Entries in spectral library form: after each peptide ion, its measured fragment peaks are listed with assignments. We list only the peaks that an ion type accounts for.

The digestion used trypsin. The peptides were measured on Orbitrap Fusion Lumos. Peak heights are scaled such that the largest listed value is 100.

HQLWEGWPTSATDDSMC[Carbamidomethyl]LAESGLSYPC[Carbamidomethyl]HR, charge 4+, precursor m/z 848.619
- 110.071  14 "imm. H"
- 133.043  9 "imm. C(cam)"
- 159.091  59 "imm. W"
- 171.112  12 "internal GL"
- 175.119  13 "y(1)"
- 181.097  6 "internal PT-18"
- 199.107  8 "internal PT"
- 244.107  5 "internal GW"
- 249.098  6 "b(2)-17"
- 266.124  26 "b(2)"
- 312.177  7 "y(2)"
- 361.198  11 "b(3)-18"
- 373.150  5 "internal WEG"
- 379.208  17 "b(3)"
- 472.215  5 "internal WPTS"
- 509.226  7 "b(8)-17^2"
- 552.233  9 "y(4)-17"
- 565.286  16 "b(4)"
- 569.260  98 "y(4)"
- 694.332  20 "b(5)"
- 723.356  4 "a(6)"
- 732.325  38 "y(5)"
- 751.352  67 "b(6)"
- 819.355  62 "y(6)"
- 909.436  45 "a(7)"
- 932.438  14 "y(7)"
- 937.430  100 "b(7)"
- 989.462  42 "y(8)"
- 1049.937  8 "y(18)^2"
- 1076.492  66 "y(9)"
- 1179.485  9 "y(21)^2"
- 1187.518  7 "y(10)-18"
- 1205.536  50 "y(10)"
- 1276.569  53 "y(11)"
- 1389.655  18 "y(12)"
- 1549.680  14 "y(13)"
- 1693.728  7 "b(15)-18"
- 1767.761  8 "y(15)"
- 1882.790  7 "y(16)"
- 1997.818  8 "y(17)"
- 2169.886  6 "y(19)"
- 2455.031  18 "y(22)"
Estimated confidence: 99%

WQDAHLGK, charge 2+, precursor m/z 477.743
- 110.071  15 "imm. H"
- 129.102  14 "y(1)-18"
- 130.086  6 "y(1)-17"
- 147.113  10 "y(1)"
- 159.091  100 "imm. W"
- 186.123  4 "y(2)-18"
- 204.134  18 "y(2)"
- 209.104  5 "internal AH"
- 251.150  6 "internal HL"
- 298.118  15 "b(2)-17"
- 315.145  4 "b(2)"
- 317.218  16 "y(3)"
- 322.186  4 "internal AHL"
- 324.130  27 "internal DAH"
- 376.190  4 "y(7)-17^2"
- 437.213  15 "internal DAHL"
- 452.187  6 "internal QDAH"
- 454.276  11 "y(4)"
- 525.313  14 "y(5)"
- 621.237  11 "b(5)-17"
- 638.263  3 "b(5)"
- 640.340  46 "y(6)"
- 734.331  5 "b(6)-17"
- 750.387  7 "y(7)-18"
- 751.372  47 "y(7)-17"
- 768.399  23 "y(7)"
- 791.345  9 "b(7)-17"
Estimated confidence: 99%

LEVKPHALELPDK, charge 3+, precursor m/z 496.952
- 102.055  3 "imm. E"
- 129.102  46 "y(1)-18"
- 130.086  7 "y(1)-17"
- 147.112  13 "y(1)"
- 207.123  2 "internal PH-28"
- 213.086  6 "internal PD"
- 215.139  37 "a(2)"
- 226.154  3 "internal KP"
- 228.170  5 "internal VK"
- 235.118  12 "internal PH"
- 243.133  25 "b(2)"
- 262.139  6 "y(2)"
- 306.156  2 "internal PHA"
- 341.181  5 "y(3)-18"
- 359.191  39 "y(3)"
- 419.239  2 "internal PHAL"
- 472.275  14 "y(4)"
- 548.280  8 "internal PHALE"
- 583.303  2 "y(5)-18"
- 601.317  9 "y(5)"
- 661.364  19 "internal PHALEL"
- 704.402  3 "b(6)"
- 714.402  13 "y(6)"
- 747.449  5 "a(7)"
- 775.445  9 "b(7)"
- 785.436  21 "y(7)"
- 860.537  2 "a(8)"
- 888.528  6 "b(8)"
- 904.482  2 "y(8)-18"
- 922.500  8 "y(8)"
- 999.560  5 "b(9)-18"
- 1001.539  6 "y(9)-18"
- 1017.571  14 "b(9)"
- 1019.548  100 "y(9)"
- 1129.637  7 "y(10)-18"
- 1147.644  20 "y(10)"
- 1246.710  16 "y(11)"
- 1357.744  26 "y(12)-18"
- 1375.754  17 "y(12)"
Estimated confidence: 99%